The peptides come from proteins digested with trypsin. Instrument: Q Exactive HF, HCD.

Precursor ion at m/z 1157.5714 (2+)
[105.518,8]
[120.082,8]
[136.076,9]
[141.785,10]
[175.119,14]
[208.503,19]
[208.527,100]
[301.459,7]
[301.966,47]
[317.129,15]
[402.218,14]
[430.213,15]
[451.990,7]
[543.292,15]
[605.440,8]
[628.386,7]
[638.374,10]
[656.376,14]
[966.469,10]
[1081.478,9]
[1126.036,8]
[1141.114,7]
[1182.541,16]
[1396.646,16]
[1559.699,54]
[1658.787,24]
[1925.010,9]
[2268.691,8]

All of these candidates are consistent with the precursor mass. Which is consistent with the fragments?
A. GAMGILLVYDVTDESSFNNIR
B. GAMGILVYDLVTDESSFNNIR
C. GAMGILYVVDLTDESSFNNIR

A
Match counts for b and y ions: 11 for A, 7 for B and 7 for C.

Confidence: confident, 99%
Annotated peaks: 175.119 y1 +R | 966.469 y8 | 1081.478 y9 +D | 1182.541 y10 +T | 1396.646 y12 +DV | 1559.699 y13 +Y | 1658.787 y14 +V | 317.129 b4 | 430.213 b5 +I | 543.292 b6 +L | 656.376 b7 +L | 638.374 b7-18 | 402.218 a5 | 628.386 a7 | 120.082 imm(F) | 136.076 imm(Y)